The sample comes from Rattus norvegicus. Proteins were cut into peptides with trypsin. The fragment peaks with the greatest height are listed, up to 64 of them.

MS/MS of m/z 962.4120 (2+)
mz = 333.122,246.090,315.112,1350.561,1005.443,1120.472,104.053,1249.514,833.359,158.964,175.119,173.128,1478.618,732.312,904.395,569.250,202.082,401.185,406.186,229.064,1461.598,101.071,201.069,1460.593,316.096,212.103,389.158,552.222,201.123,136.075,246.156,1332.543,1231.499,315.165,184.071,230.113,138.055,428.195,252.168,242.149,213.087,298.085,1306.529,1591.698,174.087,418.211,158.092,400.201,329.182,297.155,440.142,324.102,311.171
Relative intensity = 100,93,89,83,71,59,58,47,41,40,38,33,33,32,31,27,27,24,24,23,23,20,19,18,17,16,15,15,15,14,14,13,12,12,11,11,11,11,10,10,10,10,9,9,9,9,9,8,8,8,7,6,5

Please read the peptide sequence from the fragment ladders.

The neutral mass calculated from the precursor m/z 962.4120 and charge 2+ is 1922.809 Da.

y series (read from the C-terminus; start 19.018, water plus a proton):
y1 175.119: +156.101 = R
y2 246.156: +71.037 = A
y3 406.186: +160.030 = C(+57.02)
y4 569.250: +163.064 = Y
y5 732.312: +163.062 = Y
y6 833.359: +101.047 = T
y7 904.395: +71.036 = A
y8 1005.443: +101.048 = T
y9 1120.472: +115.029 = D
y10 1249.514: +129.042 = E
y11 1350.561: +101.047 = T
y12 1478.618: +128.057 = Q
y13 1591.698: +113.080 = L/I
What is left from the last y ion to MH+: 332.12 = an unassigned stretch

b ladder (N-terminus first), start = proton (1.007):
b2 246.090: +245.083 = a gap that fits M + N (order open)
b3 333.122: +87.032 = S

Partial sequence: (245.083 Da)SLQTEDTATYYC[+57.0215]AR. Any L could be I.

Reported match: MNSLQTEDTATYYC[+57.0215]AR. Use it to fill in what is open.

MN accounts for the 245.083 gap (calc. 245.083).
The whole peptide comes to 1922.814 Da, against 1922.809 measured.

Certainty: 99%
Fragment ions:
* 101.071 = Imm-Q
* 104.053 = Imm-M
* 136.075 = Imm-Y
* 158.092 = y1-NH3
* 173.128 = int SL-CO
* 174.087 = int NS-CO
* 175.119 = y1
* 184.071 = int NS-H2O
* 201.123 = int SL
* 202.082 = int NS
* 212.103 = int QT-H2O
* 229.064 = b2-NH3
* 230.113 = int QT
* 242.149 = int LQ
* 246.090 = b2
* 246.156 = y2
* 297.155 = int NSL-H2O
* 311.171 = int SLQ-H2O
* 315.112 = b3-H2O
* 315.165 = int NSL
* 316.096 = b3-NH3
* 324.102 = int YC[+57.0215]
* 329.182 = int SLQ
* 333.122 = b3
* 389.158 = y3-NH3
* 406.186 = y3
* 428.195 = b4-H2O
* 552.222 = y4-NH3
* 569.250 = y4
* 732.312 = y5
* 833.359 = y6
* 904.395 = y7
* 1005.443 = y8
* 1120.472 = y9
* 1231.499 = y10-H2O
* 1249.514 = y10
* 1332.543 = y11-H2O
* 1350.561 = y11
* 1461.598 = y12-NH3
* 1478.618 = y12
* 1591.698 = y13